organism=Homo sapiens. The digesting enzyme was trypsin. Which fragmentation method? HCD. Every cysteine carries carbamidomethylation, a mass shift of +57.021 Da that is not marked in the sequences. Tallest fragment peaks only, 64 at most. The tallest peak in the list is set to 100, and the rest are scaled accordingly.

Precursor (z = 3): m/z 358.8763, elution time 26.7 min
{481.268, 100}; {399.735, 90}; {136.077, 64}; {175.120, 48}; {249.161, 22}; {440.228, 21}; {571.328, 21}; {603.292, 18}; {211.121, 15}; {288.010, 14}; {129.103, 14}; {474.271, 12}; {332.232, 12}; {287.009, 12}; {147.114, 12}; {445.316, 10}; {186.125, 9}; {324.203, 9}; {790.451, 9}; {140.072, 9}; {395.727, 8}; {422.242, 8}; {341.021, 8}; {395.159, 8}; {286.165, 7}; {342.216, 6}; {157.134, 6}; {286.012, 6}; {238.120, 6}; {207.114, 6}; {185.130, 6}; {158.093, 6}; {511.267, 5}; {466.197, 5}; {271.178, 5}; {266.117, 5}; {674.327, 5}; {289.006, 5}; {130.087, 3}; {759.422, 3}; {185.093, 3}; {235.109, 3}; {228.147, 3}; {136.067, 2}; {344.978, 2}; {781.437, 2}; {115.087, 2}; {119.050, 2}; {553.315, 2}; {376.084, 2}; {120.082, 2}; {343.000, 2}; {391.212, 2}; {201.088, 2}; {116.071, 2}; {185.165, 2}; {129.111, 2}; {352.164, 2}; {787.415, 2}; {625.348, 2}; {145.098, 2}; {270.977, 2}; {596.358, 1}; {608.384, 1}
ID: LYARPDAIR, 99%
Modifications: none
Calculated mass: 1073.5982 Da
Mass error: +8.3 ppm
Explained intensity: 64%
Cleavages seen: 6 of 8
Source protein: Thyrotropin-releasing hormone-degrading ectoenzyme (TRHDE, Q9UKU6)
Protein positions: 399-407
Protein's organism: Homo sapiens
Observed mass: 1073.607 Da
Annotation: 481.268 y8^2; 399.735 y7^2; 136.077 immonium Y; 175.120 y1; 249.161 a2; 440.228 int ARPD; 571.328 y5; 474.271 y4; 286.165 y5^2; 342.216 y3-NH3; 157.134 int AI-CO; 207.114 int YA-CO; 185.130 int AI; 158.093 y1-NH3; 271.178 y2-NH3; 759.422 a7; 235.109 int YA; 228.147 int AR; 781.437 y7-NH3; 553.315 y5-H2O; 391.212 int YAR; 787.415 b7